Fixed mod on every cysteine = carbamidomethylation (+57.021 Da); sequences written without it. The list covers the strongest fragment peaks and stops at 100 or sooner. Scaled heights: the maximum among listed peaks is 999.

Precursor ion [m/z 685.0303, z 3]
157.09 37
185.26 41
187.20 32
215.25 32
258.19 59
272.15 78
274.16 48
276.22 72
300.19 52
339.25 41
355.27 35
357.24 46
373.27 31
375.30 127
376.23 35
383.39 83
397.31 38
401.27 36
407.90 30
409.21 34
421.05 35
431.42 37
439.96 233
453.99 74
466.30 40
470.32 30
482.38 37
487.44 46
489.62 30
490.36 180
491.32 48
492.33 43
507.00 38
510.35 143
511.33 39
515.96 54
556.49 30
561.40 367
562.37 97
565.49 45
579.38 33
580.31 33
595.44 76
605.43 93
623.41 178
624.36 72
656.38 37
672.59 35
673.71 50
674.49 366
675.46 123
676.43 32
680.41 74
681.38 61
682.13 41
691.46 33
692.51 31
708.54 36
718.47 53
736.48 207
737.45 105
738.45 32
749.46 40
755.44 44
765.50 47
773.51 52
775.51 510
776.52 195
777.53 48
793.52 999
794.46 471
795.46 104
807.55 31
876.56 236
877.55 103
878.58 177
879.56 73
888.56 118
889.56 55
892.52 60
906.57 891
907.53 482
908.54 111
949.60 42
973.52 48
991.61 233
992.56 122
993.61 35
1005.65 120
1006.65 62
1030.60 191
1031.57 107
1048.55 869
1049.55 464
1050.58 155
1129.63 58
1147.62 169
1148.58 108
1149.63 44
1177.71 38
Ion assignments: 157.09: b2+; 258.19: y2-H2O+; 272.15: b3+; 276.22: y2+; 375.30: y3+; 376.23: y3+ M+1; 409.21: b4+; 490.36: y4+; 491.32: y4+ M+1; 510.35: b5+; 511.33: b5+ M+1; 561.40: y5+; 562.37: y5+ M+1; 605.43: b6-H2O+; 623.41: b6+; 624.36: b6+ M+1; 674.49: y6+; 675.46: y6+ M+1; 718.47: b7-H2O+; 736.48: b7+; 737.45: b7+ M+1; 775.51: y7+; 776.52: y7+ M+1; 793.52: b8+; 794.46: b8+ M+1; 876.56: y8+; 877.55: y8+ M+1; 878.58: a9+; 888.56: b9-H2O+; 906.57: b9+; 907.53: b9+ M+1; 991.61: y9+; 992.56: y9+ M+1; 1005.65: b10+; 1006.65: b10+ M+1; 1030.60: y10-H2O+; 1031.57: y10-H2O+ M+1; 1048.55: y10+; 1049.55: y10+ M+1; 1147.62: y11+; 1148.58: y11+ M+1; 1177.71: b12+
Interpretation: GVDHTILGIVGDTTLADVEK
Probability correct: 99%
Could also be: none close
Chemical formula: C89H149N23O32
Monoisotopic mass: 2052.0739 Da
Intensity explained: 76%
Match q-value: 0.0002
Residues the ladder does not order: G1-V2, E19-K20

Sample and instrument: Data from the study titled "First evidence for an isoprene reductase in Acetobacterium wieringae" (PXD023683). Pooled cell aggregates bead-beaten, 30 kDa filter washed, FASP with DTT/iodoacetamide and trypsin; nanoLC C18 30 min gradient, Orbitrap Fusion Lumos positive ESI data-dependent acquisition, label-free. Sample details: organism: enrichment culture (Acetobacterium wieringae and Comamonas sp.); material: cells; medium: H2/bicarbonate minimal medium; treatment: isoprene; time: 10 days. The sample was digested using trypsin. Instrument used: Orbitrap Fusion Lumos. Fragmentation used: HCD. Fragment tolerance: 0.5 m/z.